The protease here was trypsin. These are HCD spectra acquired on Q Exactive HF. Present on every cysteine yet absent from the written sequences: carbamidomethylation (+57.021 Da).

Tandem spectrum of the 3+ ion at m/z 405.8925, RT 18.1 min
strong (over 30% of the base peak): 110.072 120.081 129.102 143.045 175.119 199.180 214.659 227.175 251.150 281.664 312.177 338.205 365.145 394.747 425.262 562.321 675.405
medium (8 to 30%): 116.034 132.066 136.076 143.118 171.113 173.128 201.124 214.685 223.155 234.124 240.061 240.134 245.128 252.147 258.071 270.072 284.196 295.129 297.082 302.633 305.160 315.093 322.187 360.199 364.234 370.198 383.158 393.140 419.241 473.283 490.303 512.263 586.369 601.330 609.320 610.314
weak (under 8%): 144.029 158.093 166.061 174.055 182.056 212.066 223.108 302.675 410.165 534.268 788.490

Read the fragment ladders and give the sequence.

At charge 3+, a precursor m/z of 405.8925 gives a neutral mass of 1214.656 Da.

y ladder, read from the C-terminal end, beginning with water plus a proton (19.018):
y1 175.119: +156.101 = R
y2 312.177: +137.058 = H
y3 425.262: +113.085 = L/I
y4 562.321: +137.059 = H
y5 675.405: +113.084 = L/I
y6 788.490: +113.085 = L/I
The gap from the last y ion to the whole peptide (MH+) is 427.17, which corresponds to unidentified residues

Reading from the N-terminal end, the b series starts at a proton (1.007):
b1 144.029: +143.022 = D with the terminal +27.99
b2 258.071: +114.042 = N
b3 315.093: +57.022 = G

b 315.093 plus y 788.490 differs from the neutral mass plus two protons by 113.09 = L/I

It matches [Formyl]-DNGLLLHIHR, which is 1214.652 Da by calculation. The mass differences alone cannot distinguish L from I.

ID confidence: 85%
Annotation: y3 at 425.262, y1 at 175.119, y4 at 562.321, imm. H at 110.072, y4++ at 281.664, y2 at 312.177, internal LL-CO at 199.180, y6++ at 394.747, y5++ at 338.205, y5 at 675.405, internal LL at 227.175, internal LH at 251.150, internal LLH at 364.234, b2-H2O at 240.061, b2 at 258.071, a1 at 116.034, b3 at 315.093, internal LH-CO at 223.155, b3-H2O at 297.082, internal GL-CO at 143.118, internal GLL at 284.196, internal GL at 171.113, y6 at 788.490, y1-NH3 at 158.093, b4-H2O at 410.165, b1 at 144.029